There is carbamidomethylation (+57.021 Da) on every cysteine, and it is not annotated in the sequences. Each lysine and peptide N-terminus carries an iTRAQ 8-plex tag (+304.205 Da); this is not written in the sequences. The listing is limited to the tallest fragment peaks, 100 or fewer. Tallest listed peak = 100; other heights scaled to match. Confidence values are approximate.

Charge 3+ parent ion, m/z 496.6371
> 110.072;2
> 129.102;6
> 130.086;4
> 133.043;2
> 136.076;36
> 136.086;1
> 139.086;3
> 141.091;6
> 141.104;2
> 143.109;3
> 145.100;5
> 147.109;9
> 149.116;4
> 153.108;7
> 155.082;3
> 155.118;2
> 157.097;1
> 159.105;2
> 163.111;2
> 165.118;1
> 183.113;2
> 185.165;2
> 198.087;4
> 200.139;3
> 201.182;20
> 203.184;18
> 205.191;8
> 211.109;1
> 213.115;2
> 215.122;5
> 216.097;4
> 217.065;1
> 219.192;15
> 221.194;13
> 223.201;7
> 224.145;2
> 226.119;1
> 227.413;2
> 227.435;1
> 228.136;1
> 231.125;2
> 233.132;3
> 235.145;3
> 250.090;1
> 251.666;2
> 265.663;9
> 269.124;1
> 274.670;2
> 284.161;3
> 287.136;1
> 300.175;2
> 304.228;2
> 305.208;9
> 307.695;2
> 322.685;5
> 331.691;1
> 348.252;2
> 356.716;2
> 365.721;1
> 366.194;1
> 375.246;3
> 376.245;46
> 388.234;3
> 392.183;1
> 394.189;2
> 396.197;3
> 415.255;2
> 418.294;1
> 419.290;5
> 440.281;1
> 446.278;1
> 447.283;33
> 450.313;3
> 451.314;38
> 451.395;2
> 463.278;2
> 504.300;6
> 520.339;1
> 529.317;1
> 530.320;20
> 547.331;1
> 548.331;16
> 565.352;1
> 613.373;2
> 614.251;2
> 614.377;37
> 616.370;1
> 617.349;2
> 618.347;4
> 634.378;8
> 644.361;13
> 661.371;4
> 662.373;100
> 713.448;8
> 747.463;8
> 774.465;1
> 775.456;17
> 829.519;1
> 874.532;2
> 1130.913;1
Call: AATNIVYK
P(correct): 99%
Modifications: only the fixed ones
Precursor error: -5.0 ppm
Intensity explained: 61%
Bonds covered: 7 of 7
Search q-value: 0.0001
Source protein: Replication protein A 32 kDa subunit (RPA2, A0A452F752)
Position in protein: 86-93
Precursor neutral mass: 1486.889 Da
Residues whose order the peaks leave open: none
Annotated peaks: 136.076 -> Y immonium; 198.087 -> TN-H2O internal; 216.097 -> TN internal; 305.208 -> intact tag; 307.695 -> y2++; 348.252 -> a1; 376.245 -> b1; 419.290 -> a2; 447.283 -> b2; 451.314 -> y1; 520.339 -> a3; 530.320 -> b3-H2O; 548.331 -> b3; 614.377 -> y2; 634.378 -> a4; 644.361 -> b4-H2O; 662.373 -> b4; 713.448 -> y3; 747.463 -> a5; 775.456 -> b5; 874.532 -> b6

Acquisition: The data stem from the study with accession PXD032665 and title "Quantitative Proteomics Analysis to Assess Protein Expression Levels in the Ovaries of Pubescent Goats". Species of origin: Capra hircus. Sample conditions: strain: Anhui white goat; material: ovary; itraq mix: prepubertal and pubertal ovaries. The proteins underwent trypsin digestion. Spectra from Q Exactive HF.